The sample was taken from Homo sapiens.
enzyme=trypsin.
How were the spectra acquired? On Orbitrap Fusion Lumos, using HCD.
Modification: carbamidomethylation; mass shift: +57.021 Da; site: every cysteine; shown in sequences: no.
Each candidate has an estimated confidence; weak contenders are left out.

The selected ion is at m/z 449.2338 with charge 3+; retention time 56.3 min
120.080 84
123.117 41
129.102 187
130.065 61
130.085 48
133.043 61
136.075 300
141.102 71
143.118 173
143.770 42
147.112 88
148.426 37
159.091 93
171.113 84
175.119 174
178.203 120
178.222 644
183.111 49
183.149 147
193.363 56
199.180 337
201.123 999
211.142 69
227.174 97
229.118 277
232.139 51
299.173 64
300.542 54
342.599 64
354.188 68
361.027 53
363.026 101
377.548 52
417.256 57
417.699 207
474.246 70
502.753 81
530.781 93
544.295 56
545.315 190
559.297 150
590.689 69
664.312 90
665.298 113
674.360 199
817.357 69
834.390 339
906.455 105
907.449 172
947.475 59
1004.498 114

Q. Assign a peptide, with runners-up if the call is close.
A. DLLGLCEQK(gg)R (99%)

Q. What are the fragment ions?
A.
  201.123 a2
  834.390 y5
  199.180 internal LL-CO
  229.118 b2
  417.699 y5++
  674.360 y4
  545.315 y3
  175.119 y1
  143.118 internal LG-CO
  559.297 y8++
  1004.498 y7
  227.174 internal LL
  171.113 internal LG
  502.753 y7++
  474.246 y6++
  817.357 y5-NH3
  133.043 imm(C(cam))
  947.475 y6
  417.256 y2

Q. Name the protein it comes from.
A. Exportin-1 (XPO1, O14980), residues 523 to 532.